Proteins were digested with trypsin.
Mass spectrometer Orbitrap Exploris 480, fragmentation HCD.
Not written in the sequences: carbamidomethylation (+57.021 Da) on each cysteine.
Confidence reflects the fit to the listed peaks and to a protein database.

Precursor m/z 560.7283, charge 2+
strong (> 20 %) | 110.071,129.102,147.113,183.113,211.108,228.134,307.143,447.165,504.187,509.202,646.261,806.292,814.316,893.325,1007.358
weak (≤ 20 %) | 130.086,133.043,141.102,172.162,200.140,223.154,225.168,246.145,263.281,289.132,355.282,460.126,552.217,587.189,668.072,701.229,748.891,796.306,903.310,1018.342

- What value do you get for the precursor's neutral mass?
  1119.442 Da. Working: subtract the proton mass 1.00728 from the m/z, then multiply by 2.

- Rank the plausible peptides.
  LNSCHSDCK
Confidence: 99%

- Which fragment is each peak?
  147.11: y1 +K
307.14: y2 +C
509.20: y4 +SD
646.26: y5 +H
806.29: y6 +C
893.33: y7 +S
447.17: y7++
1007.36: y8 +N
504.19: y8++
228.13: b2 +LN
814.32: b7
129.10: y1-H2O
130.09: y1-NH3
289.13: y2-H2O
211.11: b2-NH3
796.31: b7-H2O
200.14: a2
552.22: p-NH3++
110.07: Imm-H
133.04: Imm-C(cam)

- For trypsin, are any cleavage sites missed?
  Zero missed sites.

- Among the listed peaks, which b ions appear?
  b2 and b7.

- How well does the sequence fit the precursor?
  The error is -1.5 ppm, given a calculated m/z of 560.7291.